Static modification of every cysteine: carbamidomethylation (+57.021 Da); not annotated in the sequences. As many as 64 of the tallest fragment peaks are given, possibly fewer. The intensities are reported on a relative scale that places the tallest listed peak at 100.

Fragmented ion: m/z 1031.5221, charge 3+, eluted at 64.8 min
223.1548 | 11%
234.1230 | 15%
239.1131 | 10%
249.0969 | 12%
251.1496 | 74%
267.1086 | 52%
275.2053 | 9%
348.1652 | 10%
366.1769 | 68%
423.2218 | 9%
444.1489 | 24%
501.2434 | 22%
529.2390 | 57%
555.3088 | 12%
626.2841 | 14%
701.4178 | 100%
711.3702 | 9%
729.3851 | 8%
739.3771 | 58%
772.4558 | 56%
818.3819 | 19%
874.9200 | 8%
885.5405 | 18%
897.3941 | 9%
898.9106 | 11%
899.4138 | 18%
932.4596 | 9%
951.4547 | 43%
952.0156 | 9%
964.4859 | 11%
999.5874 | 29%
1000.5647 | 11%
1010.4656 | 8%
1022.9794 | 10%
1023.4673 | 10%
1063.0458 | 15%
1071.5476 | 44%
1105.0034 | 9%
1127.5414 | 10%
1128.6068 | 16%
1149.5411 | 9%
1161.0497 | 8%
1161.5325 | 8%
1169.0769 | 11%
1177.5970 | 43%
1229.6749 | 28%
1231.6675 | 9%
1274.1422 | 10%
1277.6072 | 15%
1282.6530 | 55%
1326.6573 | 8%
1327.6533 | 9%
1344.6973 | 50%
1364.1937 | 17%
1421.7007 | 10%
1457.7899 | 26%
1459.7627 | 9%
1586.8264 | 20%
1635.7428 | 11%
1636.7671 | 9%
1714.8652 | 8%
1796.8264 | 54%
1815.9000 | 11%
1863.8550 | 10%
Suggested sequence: LHDYPLPDPTQTQEIDTENLAPSELKK
Match confidence: 99%
Next best: none
PTMs: none | Calculated monoisotopic mass: 3091.5350 Da | Precursor neutral mass: 3091.544 Da | Residues whose order the peaks leave open: L1-H2, P7-D8, P9-T10, P22-L25
Explained peaks:
223.1548 | 11% "a2"
234.1230 | 15% "?"
239.1131 | 10% "?"
249.0969 | 12% "?"
251.1496 | 74% "b2"
267.1086 | 52% "?"
275.2053 | 9% "y2"
348.1652 | 10% "b3-H2O"
366.1769 | 68% "b3"
423.2218 | 9% "internal-PLPD"
444.1489 | 24% "?"
501.2434 | 22% "a4"
529.2390 | 57% "b4"
555.3088 | 12% "internal-PSELK"
626.2841 | 14% "b5"
701.4178 | 100% "y6"
711.3702 | 9% "?"
729.3851 | 8% "y13++"
739.3771 | 58% "b6"
772.4558 | 56% "y7"
818.3819 | 19% "b14++"
874.9200 | 8% "b15++"
885.5405 | 18% "y8"
897.3941 | 9% "?"
898.9106 | 11% "?"
899.4138 | 18% "?"
932.4596 | 9% "b16++"
951.4547 | 43% "b8"
952.0156 | 9% "?"
964.4859 | 11% "?"
999.5874 | 29% "y9"
1000.5647 | 11% "?"
1010.4656 | 8% "?"
1022.9794 | 10% "?"
1023.4673 | 10% "?"
1063.0458 | 15% "y19-NH3++"
1071.5476 | 44% "y19++"
1105.0034 | 9% "?"
1127.5414 | 10% "?"
1128.6068 | 16% "y10"
1149.5411 | 9% "b10"
1161.0497 | 8% "b20++"
1161.5325 | 8% "?"
1169.0769 | 11% "y21-NH3++"
1177.5970 | 43% "y21++"
1229.6749 | 28% "y11"
1231.6675 | 9% "?"
1274.1422 | 10% "y23-NH3++"
1277.6072 | 15% "b11"
1282.6530 | 55% "y23++"
1326.6573 | 8% "?"
1327.6533 | 9% "y12-NH3"
1344.6973 | 50% "y12"
1364.1937 | 17% "y24++"
1421.7007 | 10% "y25++"
1457.7899 | 26% "y13"
1459.7627 | 9% "?"
1586.8264 | 20% "y14"
1635.7428 | 11% "b14"
1636.7671 | 9% "?"
1714.8652 | 8% "y15"
1796.8264 | 54% "?"
1815.9000 | 11% "y16"
1863.8550 | 10% "b16"

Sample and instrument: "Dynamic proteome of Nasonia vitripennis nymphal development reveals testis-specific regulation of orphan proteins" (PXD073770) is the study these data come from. The sample was sourced from Nasonia vitripennis. Digested with trypsin. The data come from Q Exactive HF.